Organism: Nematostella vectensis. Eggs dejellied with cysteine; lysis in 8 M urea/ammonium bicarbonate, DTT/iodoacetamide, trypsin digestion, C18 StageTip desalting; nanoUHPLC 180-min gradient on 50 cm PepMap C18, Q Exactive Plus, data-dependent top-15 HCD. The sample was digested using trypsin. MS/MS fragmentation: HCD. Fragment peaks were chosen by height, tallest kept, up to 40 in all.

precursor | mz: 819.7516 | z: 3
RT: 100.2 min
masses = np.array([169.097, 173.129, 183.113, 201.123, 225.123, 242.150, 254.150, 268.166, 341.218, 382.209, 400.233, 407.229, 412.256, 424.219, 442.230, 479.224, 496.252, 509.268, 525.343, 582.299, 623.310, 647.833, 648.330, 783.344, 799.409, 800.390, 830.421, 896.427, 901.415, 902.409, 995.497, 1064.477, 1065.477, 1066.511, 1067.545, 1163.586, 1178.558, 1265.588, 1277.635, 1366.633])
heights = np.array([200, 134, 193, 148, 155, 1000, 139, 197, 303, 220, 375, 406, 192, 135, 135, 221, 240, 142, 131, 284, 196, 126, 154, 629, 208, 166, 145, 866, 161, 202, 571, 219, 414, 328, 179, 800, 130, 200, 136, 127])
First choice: LQVALNC[Carbamidomethyl]PGINNPAVIC[Carbamidomethyl]NTNFK
Estimated confidence: 0.99
Alternative assignments: n/a
Molecular formula: C106H173N31O32S2 | Intensity explained: 61% | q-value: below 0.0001
Fragment assignments: int(PA) (169.097); b2-NH3 (225.123); b2 (242.150); int(PGI) (268.166); b3 (341.218); int(PGIN) (382.209); b4 (412.256); int(PGINN) (496.252); y4 (509.268); b5 (525.343); y10 2+ (582.299); y5 (623.310); y6 (783.344); b7 (799.409); y7 (896.427); y16-NH3 2+ (901.415); y8 (995.497); y10 (1163.586); y11 (1277.635)